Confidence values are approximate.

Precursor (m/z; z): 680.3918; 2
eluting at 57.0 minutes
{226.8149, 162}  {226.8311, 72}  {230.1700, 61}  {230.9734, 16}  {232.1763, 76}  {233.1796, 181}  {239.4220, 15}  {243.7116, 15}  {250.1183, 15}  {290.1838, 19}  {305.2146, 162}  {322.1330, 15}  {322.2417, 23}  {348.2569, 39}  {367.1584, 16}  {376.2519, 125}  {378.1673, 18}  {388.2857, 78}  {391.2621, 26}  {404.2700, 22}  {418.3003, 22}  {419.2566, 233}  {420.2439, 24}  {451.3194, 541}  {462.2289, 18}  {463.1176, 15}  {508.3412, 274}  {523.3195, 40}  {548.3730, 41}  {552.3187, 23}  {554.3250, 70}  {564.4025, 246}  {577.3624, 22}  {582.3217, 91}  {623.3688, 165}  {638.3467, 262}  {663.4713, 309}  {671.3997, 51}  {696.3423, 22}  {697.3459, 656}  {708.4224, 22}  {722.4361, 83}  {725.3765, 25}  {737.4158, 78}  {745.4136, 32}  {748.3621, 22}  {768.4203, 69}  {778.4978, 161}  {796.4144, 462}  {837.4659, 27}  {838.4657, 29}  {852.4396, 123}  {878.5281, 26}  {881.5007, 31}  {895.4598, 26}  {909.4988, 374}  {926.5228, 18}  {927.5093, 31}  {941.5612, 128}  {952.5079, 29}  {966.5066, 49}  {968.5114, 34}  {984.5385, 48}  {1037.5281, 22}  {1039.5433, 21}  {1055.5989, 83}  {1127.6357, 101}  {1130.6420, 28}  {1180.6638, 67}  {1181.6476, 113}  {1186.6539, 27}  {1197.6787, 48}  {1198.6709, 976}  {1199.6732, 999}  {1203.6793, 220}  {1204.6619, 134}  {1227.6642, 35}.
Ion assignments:
mz,ion
451.3194,y1
508.3412,y2
638.3467,b3
623.3688,y3
305.2146,intact tag
376.2519,b1
852.4396,b5
722.4361,y4
737.4158,b4
984.5385,y6
523.3195,b2
348.2569,a1
838.4657,y5 13C
837.4659,y5
First choice: [TMTpro]-AFDVN[Deamidated]GK[TMTpro] [0.99]
Modified residues: a TMTpro tag on the N-terminus, deamidation on N5 and a TMTpro tag on K7
Elemental formula: C49[13C]14H100N10[15N]4O18
Error: -0.0 ppm
Matched intensity: 22%
Backbone bonds with an ion: 6 of 6
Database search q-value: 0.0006
Taxon: Bdellovibrio bacteriovorus

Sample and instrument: Digestion of the proteins employed trypsin. Mass spectrometer: Orbitrap Fusion Lumos.